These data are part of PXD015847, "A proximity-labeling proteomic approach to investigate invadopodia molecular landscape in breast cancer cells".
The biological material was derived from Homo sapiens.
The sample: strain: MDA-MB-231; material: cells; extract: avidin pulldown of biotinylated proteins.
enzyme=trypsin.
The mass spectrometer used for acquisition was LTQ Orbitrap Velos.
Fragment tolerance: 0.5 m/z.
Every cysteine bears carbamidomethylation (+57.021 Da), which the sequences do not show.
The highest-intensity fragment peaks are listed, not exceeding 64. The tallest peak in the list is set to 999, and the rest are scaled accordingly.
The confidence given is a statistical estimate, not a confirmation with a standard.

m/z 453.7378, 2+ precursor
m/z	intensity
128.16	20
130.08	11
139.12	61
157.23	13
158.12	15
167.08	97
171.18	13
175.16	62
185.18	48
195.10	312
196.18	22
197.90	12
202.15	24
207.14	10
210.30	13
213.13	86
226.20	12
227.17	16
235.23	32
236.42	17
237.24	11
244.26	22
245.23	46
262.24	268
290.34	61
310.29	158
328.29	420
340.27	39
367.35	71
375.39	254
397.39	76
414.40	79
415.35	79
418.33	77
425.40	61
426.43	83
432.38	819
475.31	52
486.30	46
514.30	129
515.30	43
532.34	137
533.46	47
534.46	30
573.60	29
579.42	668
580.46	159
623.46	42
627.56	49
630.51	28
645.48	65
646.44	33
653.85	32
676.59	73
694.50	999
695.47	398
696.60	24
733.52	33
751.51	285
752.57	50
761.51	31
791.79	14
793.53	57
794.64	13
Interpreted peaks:
y1	175.16
y2	262.24
y3	375.39
y4	432.38
y5	579.42
y5^2	290.34
y6	694.50
y7	751.51
b2	213.13
b3	328.29
b4	475.31
b5	532.34
b6	645.48
y2-18	244.26
y2-17	245.23
y4-18	414.40
y7-18	733.52
b2-18	195.10
b3-18	310.29
b5-18	514.30
a2	185.18
b5-18 iso1	515.30
b5 iso1	533.46
y5 iso1	580.46
b6 iso1	646.44
y6 iso1	695.47
y7 iso1	752.57
Best hit: [Acetyl]-LGDFGLSR
Posterior probability: 0.85
Lower-ranked matches: other [0.15]
Molecular formula: C40H63N11O13 | Monoisotopic mass: 905.4607 Da | Explained intensity: 81% | Bond coverage: 7 of 7 | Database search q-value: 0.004 | Observed mass: 905.461 Da | Residues the ladder does not order: none